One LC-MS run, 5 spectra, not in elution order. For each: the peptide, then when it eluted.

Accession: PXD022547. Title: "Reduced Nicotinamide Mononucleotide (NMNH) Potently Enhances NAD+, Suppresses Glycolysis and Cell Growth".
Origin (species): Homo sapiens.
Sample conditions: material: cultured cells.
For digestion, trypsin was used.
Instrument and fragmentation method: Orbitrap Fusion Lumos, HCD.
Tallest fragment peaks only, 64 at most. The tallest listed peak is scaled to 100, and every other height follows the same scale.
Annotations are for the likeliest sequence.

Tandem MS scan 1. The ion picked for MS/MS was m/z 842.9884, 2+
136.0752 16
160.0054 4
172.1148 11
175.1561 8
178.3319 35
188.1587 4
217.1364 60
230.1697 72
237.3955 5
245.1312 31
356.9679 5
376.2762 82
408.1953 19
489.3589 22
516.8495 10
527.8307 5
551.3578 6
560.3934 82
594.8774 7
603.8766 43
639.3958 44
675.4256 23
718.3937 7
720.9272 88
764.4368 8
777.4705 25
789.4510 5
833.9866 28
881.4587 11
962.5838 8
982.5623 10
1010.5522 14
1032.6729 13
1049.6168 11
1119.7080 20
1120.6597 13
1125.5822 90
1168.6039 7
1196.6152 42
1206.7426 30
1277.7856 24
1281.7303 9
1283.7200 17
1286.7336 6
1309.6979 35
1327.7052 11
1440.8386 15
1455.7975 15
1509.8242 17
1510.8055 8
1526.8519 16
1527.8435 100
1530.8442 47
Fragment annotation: 376.2762 is y1, 489.3589 is y2, 560.3934 is y3, 675.4256 is y4, 1032.6729 is y5, 516.8495 is y5 2+, 1119.7080 is y6, 1206.7426 is y7, 603.8766 is y7 2+, 1277.7856 is y8, 639.3958 is y8 2+, 1440.8386 is y9, 720.9272 is y9 2+, 777.4705 is y10 2+, 245.1312 is b2, 408.1953 is b3, 1010.5522 is b7, 1125.5822 is b8, 1196.6152 is b9, 1309.6979 is b10, 551.3578 is y6-H2O 2+, 594.8774 is y7-H2O 2+, 217.1364 is a2, 982.5623 is a7, 833.9866 is prec-H2O 2+, 136.0752 is immonium Y, 230.1697 is tag ion
Suggested sequence: MIYASSK[TMT6plex]DAIK[TMT6plex]
Assignment confidence: secure
Alternative assignments: none in contention
tR = 36.4 min

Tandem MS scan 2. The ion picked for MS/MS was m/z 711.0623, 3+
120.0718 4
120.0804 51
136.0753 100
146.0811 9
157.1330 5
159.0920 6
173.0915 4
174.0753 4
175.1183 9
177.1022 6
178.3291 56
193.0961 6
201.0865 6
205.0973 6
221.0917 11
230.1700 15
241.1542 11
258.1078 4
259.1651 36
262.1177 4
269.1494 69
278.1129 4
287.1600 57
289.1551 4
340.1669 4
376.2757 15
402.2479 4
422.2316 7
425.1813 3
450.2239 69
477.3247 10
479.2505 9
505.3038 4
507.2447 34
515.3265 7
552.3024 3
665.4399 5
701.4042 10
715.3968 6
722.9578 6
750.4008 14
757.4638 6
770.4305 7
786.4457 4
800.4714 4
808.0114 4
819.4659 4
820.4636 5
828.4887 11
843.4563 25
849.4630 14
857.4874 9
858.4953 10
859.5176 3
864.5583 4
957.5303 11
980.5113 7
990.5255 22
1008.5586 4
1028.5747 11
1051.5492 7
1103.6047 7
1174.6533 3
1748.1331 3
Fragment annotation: 175.1183 is y1, 402.2479 is y3, 757.4638 is y6, 828.4887 is y7, 957.5303 is y8, 1028.5747 is y9, 515.3265 is b2, 715.3968 is b4, 786.4457 is b5, 843.4563 is b6, 990.5255 is b7, 1103.6047 is b8, 1174.6533 is b9, 258.1078 is internal EAG, 120.0804 is immonium F, 159.0920 is immonium W, 230.1700 is tag ion
Suggested sequence: [TMT6plex]-VWAEAGFLAEAELLNLR
Assignment confidence: secure
Alternative assignments: none in contention
tR = 107.1 min

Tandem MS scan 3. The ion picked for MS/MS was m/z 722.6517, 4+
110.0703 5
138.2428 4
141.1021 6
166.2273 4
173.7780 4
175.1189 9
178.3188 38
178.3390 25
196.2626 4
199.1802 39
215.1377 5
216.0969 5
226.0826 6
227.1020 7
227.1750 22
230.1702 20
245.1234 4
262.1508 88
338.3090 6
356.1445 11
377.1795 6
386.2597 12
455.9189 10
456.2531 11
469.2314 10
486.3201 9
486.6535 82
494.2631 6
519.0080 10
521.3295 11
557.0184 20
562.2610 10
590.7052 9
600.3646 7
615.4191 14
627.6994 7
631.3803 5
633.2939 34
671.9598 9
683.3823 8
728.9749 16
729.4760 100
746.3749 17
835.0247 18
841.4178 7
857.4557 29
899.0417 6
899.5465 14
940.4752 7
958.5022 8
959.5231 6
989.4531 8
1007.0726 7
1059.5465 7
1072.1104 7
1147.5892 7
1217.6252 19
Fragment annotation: 175.1189 is y1, 262.1508 is y2, 377.1795 is y3, 562.2610 is y5, 633.2939 is y6, 746.3749 is y7, 989.4531 is y9, 615.4191 is b4 2+, 671.9598 is b5 2+, 729.4760 is b6 2+, 486.6535 is b6 3+, 519.0080 is b7 3+, 835.0247 is b8 2+, 557.0184 is b8 3+, 899.5465 is b9 2+, 245.1234 is y2-NH3, 216.0969 is y4-NH3 2+, 230.1702 is tag ion
Suggested sequence: [TMT6plex]-K[TMT6plex]K[TMT6plex]VWLDPNETNEIANAN[Deamidated]SR
Assignment confidence: secure
Alternative assignments: none in contention
tR = 53.5 min

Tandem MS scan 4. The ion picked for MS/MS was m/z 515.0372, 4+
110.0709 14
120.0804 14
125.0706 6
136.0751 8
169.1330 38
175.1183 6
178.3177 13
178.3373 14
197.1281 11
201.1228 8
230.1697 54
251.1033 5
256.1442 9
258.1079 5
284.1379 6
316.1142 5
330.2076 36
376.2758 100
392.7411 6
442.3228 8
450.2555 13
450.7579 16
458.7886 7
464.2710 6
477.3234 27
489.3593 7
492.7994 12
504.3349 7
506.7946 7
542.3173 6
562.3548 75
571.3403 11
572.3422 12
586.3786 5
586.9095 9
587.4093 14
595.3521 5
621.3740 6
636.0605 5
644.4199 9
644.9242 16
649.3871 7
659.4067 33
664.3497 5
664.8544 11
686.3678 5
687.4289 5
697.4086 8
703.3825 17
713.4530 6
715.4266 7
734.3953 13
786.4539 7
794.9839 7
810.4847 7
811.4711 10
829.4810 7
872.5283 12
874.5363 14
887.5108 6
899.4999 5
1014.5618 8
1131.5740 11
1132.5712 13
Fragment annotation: 376.2758 is y1, 562.3548 is y2, 659.4067 is y3, 330.2076 is y3 2+, 197.1281 is b2, 392.7411 is b5 2+, 899.4999 is b6, 450.2555 is b6 2+, 506.7946 is b7 2+, 542.3173 is b8 2+, 664.3497 is b10 2+, 169.1330 is a2, 316.1142 is internal AED, 586.3786 is internal K[TMT6plex]DL, 703.3825 is internal TEK[TMT6plex]D, 230.1697 is tag ion
Suggested sequence: PVTEK[TMT6plex]DLAEDAPWK[TMT6plex]
Assignment confidence: secure
Alternative assignments: none in contention
tR = 54.7 min

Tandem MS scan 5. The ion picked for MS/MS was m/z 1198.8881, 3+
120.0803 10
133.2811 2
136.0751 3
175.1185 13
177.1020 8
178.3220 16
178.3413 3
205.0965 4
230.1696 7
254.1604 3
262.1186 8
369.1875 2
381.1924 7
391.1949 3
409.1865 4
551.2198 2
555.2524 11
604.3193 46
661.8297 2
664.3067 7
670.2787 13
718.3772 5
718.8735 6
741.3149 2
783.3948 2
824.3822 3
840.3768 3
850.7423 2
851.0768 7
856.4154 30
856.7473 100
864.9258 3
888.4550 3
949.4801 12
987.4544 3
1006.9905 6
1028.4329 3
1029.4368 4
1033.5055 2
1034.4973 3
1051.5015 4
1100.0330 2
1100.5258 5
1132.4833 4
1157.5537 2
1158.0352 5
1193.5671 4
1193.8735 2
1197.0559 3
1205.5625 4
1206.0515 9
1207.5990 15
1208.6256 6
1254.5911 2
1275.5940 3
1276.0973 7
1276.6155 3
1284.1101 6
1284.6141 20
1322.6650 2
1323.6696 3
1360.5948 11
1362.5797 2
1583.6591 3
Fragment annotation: 175.1185 is y1, 391.1949 is y3, 551.2198 is y4, 664.3067 is y5, 604.3193 is y8 2+, 1322.6650 is y9, 661.8297 is y9 2+, 718.3772 is y10 2+, 949.4801 is y14 2+, 1006.9905 is y15 2+, 1100.0330 is y17 2+, 1157.5537 is y18 2+, 1284.1101 is y20 2+, 205.0965 is b2, 262.1186 is b3, 409.1865 is b4, 1028.4329 is b9, 1275.5940 is y20-NH3 2+, 177.1020 is a2, 381.1924 is a4, 369.1875 is internal DPR, 555.2524 is internal PRDAD, 670.2787 is internal PRDADD, 120.0803 is immonium F, 136.0751 is immonium Y, 230.1696 is tag ion, 718.8735 is y10 2+ iso1, 1100.5258 is y17 2+ iso1, 1276.0973 is y20-NH3 2+ iso1, 1323.6696 is y9 iso1
Suggested sequence: GFGFVEFEDPRDADDAVYELDGK[TMT6plex]ELC[Carbamidomethyl]SER
Assignment confidence: secure
Alternative assignments: none in contention
tR = 83.2 min